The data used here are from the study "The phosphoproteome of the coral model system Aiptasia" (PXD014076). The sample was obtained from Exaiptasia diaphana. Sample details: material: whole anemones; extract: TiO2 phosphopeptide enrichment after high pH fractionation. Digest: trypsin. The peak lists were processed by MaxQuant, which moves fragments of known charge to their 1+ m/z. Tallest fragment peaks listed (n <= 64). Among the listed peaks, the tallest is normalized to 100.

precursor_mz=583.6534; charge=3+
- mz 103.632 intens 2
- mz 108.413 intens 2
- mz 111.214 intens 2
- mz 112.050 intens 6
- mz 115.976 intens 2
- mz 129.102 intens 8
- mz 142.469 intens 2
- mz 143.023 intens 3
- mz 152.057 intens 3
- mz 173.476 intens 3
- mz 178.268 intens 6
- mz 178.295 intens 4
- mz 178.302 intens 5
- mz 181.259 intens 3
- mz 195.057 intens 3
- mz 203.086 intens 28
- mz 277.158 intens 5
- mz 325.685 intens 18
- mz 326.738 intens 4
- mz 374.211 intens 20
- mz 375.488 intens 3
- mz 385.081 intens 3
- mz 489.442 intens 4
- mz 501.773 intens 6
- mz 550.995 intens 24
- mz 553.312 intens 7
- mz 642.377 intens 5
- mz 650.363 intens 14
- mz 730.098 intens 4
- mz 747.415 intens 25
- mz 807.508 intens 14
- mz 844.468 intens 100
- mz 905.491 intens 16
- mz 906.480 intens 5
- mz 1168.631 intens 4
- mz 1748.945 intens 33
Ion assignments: 553.31: y5; 277.16: y5 2+; 650.36: y6 +P; 325.69: y6 2+; 747.42: y7 +P; 374.21: y7 2+; 844.47: y8 +P; 642.38: y12 2+; 905.49: b8; 501.77: b9 2+ +P; 807.51: b8-H3PO4; 551.00: precursor-H3PO4 3+; 1748.95: precursor
Assignment: KGS(ph)LPLTKPPPPPPSR
Chance of being right: 90%
Calculated mass: 1747.9386 Da; Precursor error: -0.1 ppm; Share of listed intensity explained: 72%; Bond coverage: 5 of 15